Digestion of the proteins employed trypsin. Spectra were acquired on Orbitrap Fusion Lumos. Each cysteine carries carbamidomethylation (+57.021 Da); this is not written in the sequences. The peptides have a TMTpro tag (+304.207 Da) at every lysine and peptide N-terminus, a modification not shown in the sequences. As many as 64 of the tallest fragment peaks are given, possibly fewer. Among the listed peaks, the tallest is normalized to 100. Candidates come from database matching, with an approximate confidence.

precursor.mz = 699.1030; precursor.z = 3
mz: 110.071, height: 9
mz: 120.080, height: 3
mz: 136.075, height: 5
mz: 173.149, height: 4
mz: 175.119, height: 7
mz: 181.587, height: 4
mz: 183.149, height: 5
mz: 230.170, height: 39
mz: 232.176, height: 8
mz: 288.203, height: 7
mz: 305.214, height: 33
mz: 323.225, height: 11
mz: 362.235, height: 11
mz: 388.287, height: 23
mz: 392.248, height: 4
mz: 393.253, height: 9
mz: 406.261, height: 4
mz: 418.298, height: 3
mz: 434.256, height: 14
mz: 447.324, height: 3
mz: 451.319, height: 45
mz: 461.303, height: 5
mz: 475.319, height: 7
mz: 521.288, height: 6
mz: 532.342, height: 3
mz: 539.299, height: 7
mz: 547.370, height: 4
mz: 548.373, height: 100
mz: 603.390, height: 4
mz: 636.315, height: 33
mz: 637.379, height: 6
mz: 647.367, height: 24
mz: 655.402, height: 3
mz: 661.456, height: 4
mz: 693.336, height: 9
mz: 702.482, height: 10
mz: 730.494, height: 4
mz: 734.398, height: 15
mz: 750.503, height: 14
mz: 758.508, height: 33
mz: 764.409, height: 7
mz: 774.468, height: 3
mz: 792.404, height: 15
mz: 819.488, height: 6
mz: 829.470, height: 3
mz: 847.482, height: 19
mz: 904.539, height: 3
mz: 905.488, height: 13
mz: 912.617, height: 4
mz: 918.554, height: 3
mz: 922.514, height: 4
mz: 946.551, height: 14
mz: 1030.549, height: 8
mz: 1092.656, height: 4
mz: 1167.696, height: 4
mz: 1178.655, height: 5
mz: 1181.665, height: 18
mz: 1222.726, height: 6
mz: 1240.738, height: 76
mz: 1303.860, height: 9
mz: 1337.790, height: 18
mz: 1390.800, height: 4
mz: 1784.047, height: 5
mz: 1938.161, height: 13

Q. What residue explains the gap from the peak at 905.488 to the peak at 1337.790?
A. Gap: 432.302 | Match: lysine (K) with a TMTpro tag | Residue mass: 432.302

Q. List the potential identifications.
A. ESDGVLKPLPK (firm)

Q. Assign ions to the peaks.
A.
305.21  cleaved tag
406.26  a1
434.26  b1
451.32  y1
521.29  b2
548.37  y2
636.32  b3
661.46  y3
693.34  b4
702.48  internal GVLK
730.49  y8(2+)
758.51  y4
764.41  a5
774.47  b9(2+)
792.40  b5
905.49  b6
1337.79  b7

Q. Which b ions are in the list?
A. b1, b2, b3, b4, b5, b6, b7 and b9.

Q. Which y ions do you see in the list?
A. y1, y2, y3, y4 and y8.

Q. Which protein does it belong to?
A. Alanine--tRNA ligase, cytoplasmic (Aars1, Q8BGQ7), residues 225 to 235.